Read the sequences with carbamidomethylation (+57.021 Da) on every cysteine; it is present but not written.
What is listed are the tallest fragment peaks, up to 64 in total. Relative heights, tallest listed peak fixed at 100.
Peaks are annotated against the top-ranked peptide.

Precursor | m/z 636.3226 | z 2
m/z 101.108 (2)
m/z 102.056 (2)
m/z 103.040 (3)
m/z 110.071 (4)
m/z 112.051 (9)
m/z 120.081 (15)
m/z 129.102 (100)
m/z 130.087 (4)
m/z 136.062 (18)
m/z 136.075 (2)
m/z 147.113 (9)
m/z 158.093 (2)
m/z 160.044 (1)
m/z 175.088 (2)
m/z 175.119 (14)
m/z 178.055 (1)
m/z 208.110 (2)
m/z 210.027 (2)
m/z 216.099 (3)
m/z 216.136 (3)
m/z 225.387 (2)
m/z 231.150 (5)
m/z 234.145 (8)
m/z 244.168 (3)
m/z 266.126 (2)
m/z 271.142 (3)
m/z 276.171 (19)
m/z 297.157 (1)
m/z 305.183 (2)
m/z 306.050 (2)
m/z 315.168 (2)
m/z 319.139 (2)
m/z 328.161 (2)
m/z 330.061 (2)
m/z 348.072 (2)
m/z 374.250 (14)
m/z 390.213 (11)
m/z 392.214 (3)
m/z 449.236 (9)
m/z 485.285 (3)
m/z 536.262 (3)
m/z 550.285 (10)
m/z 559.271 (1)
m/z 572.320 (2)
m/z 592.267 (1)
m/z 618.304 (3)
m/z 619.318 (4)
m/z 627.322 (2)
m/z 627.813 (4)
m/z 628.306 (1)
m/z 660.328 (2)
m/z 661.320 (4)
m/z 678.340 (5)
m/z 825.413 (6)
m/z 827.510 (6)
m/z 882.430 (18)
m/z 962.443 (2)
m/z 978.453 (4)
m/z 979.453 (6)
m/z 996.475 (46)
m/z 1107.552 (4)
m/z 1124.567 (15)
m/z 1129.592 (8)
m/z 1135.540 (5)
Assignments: y1 at 147.113, y2 at 234.145, y3 at 305.183, y4 at 392.214, y5 at 449.236, y6 at 550.285, y7 at 678.340, y8 at 825.413, y9 at 882.430, y10 at 996.475, y11 at 1124.567, b2 at 276.171, b3 at 390.213, y1-H2O at 129.102, y1-NH3 at 130.087, y2-H2O at 216.136, y7-H2O at 660.328, y7-NH3 at 661.320, y10-H2O at 978.453, y10-NH3 at 979.453, y11-NH3 at 1107.552, precursor-H2O++ at 627.322, precursor-NH3++ at 627.813, GSA internal at 216.099, NGF internal at 319.139, immonium K at 101.108, immonium F at 120.081
Rank 1: FKNGFQTGSASK
Posterior probability: 0.99
Could also be: none in contention
Modifications: none | Molecular formula: C56H86N16O18 | Theoretical neutral mass: 1270.6306 Da | Share of listed intensity explained: 69% | Bonds covered: 11 of 11 | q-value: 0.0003 | Protein: Large ribosomal subunit protein eL37A (RPL37A, P49166) | Residues: 74-85 | Observed mass: 1270.631 Da | Order taken from the database: none

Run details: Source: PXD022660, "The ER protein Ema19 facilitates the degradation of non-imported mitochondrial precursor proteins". The study's record names Chlamydomonas reinhardtii and Saccharomyces cerevisiae. Conditions of this sample: material: cell lysate; medium: full medium with 2% glucose; extract: GFP-Trap co-immunoprecipitation, on-bead tryptic digest. Digestion of the proteins employed trypsin. Note that the instrument was Q Exactive HF. Charge deconvolution was applied to those fragments whose charge was readable.